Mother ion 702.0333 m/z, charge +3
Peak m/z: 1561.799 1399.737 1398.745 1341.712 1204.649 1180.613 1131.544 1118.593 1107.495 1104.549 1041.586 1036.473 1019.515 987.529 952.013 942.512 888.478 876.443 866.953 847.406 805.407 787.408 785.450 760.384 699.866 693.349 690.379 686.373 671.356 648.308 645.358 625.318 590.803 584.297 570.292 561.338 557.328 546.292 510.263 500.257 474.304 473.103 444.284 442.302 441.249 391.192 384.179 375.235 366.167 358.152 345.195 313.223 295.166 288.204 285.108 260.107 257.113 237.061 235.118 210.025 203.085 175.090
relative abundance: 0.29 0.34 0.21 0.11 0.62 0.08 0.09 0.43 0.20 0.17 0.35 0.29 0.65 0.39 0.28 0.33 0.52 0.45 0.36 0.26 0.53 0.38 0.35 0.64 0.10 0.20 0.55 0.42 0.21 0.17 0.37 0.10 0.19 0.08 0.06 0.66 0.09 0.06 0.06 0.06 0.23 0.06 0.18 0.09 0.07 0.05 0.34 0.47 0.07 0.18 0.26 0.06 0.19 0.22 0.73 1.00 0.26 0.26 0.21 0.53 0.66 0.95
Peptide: MAGLGLYGHYVRPHVGTYL, 99%
Mods: none
Explained intensity: 29%
Bond coverage: 9 of 18
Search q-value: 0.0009
Cleavage: one end was not made by the enzyme
Order taken from the database: M1-A2, L4-L6, R12-T17, Y18-L19
What each peak is:
m/z 175.090: a2
m/z 203.085: b2
m/z 260.107: b3
m/z 295.166: y2
m/z 358.152: YGH internal
m/z 671.356: y11^2+
m/z 699.866: y12^2+
m/z 942.512: y8
m/z 1041.586: y9
m/z 1204.649: y10
m/z 1341.712: y11
m/z 1398.745: y12
m/z 1399.737: y12 isotope
m/z 1561.799: y13

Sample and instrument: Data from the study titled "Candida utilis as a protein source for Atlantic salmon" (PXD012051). Species: Salmo salar. Atlantic salmon were fed a fishmeal control diet or diets with soybean meal and/or Candida utilis yeast to study distal intestine responses and plasma proteome changes. Plasma from four fish per diet (fishmeal, soybean meal, soybean meal plus 200 g/kg C. utilis, fishmeal plus 200 g/kg C. utilis) was sampled after 30 days of feeding and analysed by label-free proteomics. Experimental condition: material: blood plasma. Protein cleavage by trypsin. The data come from Q Exactive.